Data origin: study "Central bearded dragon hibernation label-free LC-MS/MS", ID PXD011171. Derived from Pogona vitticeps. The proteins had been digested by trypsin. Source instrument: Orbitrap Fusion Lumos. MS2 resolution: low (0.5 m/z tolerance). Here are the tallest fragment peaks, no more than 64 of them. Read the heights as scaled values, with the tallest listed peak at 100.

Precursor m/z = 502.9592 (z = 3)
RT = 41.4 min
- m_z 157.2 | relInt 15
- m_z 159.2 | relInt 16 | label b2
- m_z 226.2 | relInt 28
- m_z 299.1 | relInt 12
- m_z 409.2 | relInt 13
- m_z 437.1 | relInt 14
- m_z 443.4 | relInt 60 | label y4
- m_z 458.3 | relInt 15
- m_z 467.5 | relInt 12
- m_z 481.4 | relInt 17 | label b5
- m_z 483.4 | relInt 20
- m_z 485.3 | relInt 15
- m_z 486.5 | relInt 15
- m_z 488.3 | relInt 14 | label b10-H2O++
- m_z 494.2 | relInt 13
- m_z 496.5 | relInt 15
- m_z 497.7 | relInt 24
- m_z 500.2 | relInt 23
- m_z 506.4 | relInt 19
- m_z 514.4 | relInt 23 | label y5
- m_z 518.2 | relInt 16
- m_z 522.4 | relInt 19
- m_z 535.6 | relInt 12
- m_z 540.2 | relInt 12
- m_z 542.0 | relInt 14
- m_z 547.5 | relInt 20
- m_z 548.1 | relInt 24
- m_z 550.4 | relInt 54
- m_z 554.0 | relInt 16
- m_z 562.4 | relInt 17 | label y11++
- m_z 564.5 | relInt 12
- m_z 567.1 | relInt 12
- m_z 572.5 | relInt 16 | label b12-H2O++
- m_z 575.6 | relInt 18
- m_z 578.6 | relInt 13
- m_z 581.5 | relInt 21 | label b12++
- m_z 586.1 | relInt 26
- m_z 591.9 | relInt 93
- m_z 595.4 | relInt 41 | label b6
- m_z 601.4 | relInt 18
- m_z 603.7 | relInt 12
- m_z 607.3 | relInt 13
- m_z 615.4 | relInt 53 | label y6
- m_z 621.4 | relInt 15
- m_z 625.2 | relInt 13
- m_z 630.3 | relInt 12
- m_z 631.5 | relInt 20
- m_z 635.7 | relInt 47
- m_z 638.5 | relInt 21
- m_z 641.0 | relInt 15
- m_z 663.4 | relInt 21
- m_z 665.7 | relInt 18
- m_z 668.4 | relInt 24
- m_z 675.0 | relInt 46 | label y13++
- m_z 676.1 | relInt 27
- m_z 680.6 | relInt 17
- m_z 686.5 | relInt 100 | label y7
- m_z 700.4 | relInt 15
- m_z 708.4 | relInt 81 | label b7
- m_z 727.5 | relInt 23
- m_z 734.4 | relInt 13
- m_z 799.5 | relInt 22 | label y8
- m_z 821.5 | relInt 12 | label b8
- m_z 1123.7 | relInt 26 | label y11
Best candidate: SAPKPNILATAPQAK
Confidence: 99%
Alternatives: -
PTMs: none
Molecular formula: C67H115N19O20
Precursor mass error: -0.5 ppm
Backbone bonds with an ion: 10 of 14
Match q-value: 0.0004
Taxon: Pogona vitticeps
Residues whose order the peaks leave open: S1-A2, P3-K4, Q13-K15